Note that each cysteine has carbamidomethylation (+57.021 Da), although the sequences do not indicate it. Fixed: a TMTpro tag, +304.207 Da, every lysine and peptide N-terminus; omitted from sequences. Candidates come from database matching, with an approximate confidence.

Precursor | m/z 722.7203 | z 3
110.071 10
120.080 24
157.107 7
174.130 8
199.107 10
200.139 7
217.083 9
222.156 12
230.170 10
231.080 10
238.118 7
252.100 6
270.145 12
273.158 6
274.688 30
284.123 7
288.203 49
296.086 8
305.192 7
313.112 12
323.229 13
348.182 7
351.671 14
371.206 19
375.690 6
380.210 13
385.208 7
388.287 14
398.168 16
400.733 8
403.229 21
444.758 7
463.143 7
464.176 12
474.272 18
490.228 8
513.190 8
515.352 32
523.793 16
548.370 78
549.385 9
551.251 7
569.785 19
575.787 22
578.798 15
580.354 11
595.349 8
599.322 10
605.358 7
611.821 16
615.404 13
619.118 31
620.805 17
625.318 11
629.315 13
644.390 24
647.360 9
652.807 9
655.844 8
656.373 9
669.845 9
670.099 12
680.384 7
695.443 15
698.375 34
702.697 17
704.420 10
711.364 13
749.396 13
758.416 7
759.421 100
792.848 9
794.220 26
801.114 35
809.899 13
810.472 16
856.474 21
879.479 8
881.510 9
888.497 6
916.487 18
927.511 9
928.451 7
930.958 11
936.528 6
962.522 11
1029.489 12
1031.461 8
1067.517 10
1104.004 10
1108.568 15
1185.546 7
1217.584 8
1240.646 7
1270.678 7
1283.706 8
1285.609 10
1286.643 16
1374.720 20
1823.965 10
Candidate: PIEDPANDTVDFPK (0.99)
Molecular formula: C85[13C]14H154N18[15N]4O31; Mass error: -5.1 ppm; Share of listed intensity explained: 29%; Bond coverage: 8 of 13; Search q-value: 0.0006; From protein: Catenin delta-1 (CTNND1, O60716); Protein's organism: Homo sapiens; Measured neutral mass: 2165.139 Da
Annotation: 548.370 y2, 274.688 y2^2, 695.443 y3, 810.472 y4, 655.844 y9^2, 515.352 b2, 644.390 b3, 759.421 b4, 856.474 b5, 927.511 b6, 1108.568 y7-17, 611.821 y8-17^2, 284.123 DPA internal, 398.168 DPAN internal, 120.080 immonium F

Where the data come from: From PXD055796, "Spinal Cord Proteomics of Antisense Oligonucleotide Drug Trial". In terms of species, the sample is from Homo sapiens. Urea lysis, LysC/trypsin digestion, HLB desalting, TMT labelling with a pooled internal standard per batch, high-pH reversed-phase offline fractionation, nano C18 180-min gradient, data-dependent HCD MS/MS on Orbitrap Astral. The sample: run type: fraction series; material: spinal cord tissue; extract: high-pH reversed-phase peptide fraction; fraction: 56. Proteins were digested with trypsin. Measured on Orbitrap Astral (HCD).